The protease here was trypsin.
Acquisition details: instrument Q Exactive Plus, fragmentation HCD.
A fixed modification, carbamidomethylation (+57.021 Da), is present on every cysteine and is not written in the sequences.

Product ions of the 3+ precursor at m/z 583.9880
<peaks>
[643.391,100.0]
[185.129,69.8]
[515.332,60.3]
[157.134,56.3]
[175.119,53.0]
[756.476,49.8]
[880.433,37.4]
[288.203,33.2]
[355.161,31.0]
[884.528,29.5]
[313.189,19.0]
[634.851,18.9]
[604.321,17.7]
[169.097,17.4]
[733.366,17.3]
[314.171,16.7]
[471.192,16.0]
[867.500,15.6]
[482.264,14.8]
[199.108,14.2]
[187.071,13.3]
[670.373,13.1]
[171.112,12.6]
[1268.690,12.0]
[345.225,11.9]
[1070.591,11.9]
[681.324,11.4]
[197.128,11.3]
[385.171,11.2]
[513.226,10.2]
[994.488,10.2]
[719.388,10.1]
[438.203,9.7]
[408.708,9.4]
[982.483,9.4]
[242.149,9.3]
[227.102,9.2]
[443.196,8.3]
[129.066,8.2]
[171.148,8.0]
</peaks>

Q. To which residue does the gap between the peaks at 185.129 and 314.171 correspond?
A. Subtraction gives 129.042, which matches the residue mass of glutamate (E) (129.043).

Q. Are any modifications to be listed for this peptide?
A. No modification to report.

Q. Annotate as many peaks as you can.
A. 175.119 -> y1; 288.203 -> y2; 515.332 -> y4; 643.391 -> y5; 756.476 -> y6; 884.528 -> y7; 1070.591 -> y9; 1268.690 -> y11; 634.851 -> y11++; 670.373 -> y12++; 185.129 -> b2; 314.171 -> b3; 482.264 -> b5; 994.488 -> b10; 867.500 -> y7-NH3; 157.134 -> a2; 169.097 -> int. PA; 171.112 -> int. PT-CO; 187.071 -> int. GE; 199.108 -> int. PT; 227.102 -> int. EP; 242.149 -> int. QL; 385.171 -> int. PTGE

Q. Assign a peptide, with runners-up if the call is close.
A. LAEPAPTGEQLQNILR (0.99)
Apparently also in the isolation window: QAIPEQTTFEQMVAR (3+), giving 313.189 -> b3; 345.225 -> y3; 604.321 -> y5; 733.366 -> y6; 880.433 -> y7